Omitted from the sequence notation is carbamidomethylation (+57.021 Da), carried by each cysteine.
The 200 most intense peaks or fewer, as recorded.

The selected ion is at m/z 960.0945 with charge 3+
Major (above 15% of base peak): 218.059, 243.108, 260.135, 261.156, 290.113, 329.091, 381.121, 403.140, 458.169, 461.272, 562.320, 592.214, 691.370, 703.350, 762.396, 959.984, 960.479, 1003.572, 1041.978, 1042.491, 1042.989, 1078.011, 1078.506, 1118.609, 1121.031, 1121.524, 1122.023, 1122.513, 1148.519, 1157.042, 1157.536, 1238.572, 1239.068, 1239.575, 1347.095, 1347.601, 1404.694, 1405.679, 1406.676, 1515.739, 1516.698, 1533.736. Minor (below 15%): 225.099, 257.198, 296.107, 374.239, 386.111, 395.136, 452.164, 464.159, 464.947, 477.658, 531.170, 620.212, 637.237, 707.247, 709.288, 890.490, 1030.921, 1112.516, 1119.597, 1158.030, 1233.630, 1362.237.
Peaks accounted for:
261.156  y2
374.239  y3
461.272  y4
562.320  y5
691.370  y6
762.396  y7
890.490  y8
1003.572  y9
1118.609  y10
1233.630  y11
1405.679  y13
703.350  y13²⁺
1533.736  y14
1042.491  y19²⁺
1078.011  y20²⁺
1121.524  y21²⁺
1157.042  y22²⁺
1238.572  y23²⁺
1347.095  y25²⁺
243.108  b3
403.140  b4
637.237  b6
1515.739  y14-H2O
1516.698  y14-NH3
1112.516  y21-H2O²⁺
1148.519  y22-NH3²⁺
225.099  b3-H2O
386.111  b4-NH3
620.212  b6-NH3
707.247  b7-NH3
218.059  internal GC
381.121  internal GCY
395.136  internal CYA
452.164  internal GCYA
1042.989  y19²⁺+i
1078.506  y20²⁺+i
1122.023  y21²⁺+i
1157.536  y22²⁺+i
1158.030  y22²⁺+2i
1239.068  y23²⁺+i
1239.575  y23²⁺+2i
1347.601  y25²⁺+i
1406.676  y13+i
Putative peptide: GQGCYASAGGCYLQGN[Deamidated]DDLKAETSINK [good, 95%]
PTMs: deamidation on N16; Calculated monoisotopic mass: 2877.2545 Da; Explained intensity: 74%; Bonds covered: 19 of 26; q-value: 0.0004; Protein match: Ferrienterobactin receptor (fepA, P05825); Location: 506-532; Taxon: Escherichia coli; Neutral mass: 2877.262 Da; Order not shown by the fragments: G1-Q2, G9-L13, G15-N16, N26-K27

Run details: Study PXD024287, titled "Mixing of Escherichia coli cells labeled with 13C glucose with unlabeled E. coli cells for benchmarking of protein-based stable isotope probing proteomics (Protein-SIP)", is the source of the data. The sample is from Escherichia coli. Benchmark for protein-based stable isotope probing (Protein-SIP) algorithms. Escherichia coli was grown to near-complete labeling on M9 glucose in which 1% or 10% of the glucose was single-carbon (13C2) or fully labeled (13C1-6) 13C glucose, in triplicate cultures. Labeled cells were then mixed with unlabeled cells at fixed ratios (50% to 99% unlabeled) to test quantification of partial labeling. The sample was digested using trypsin. Setup: Q Exactive Plus, HCD.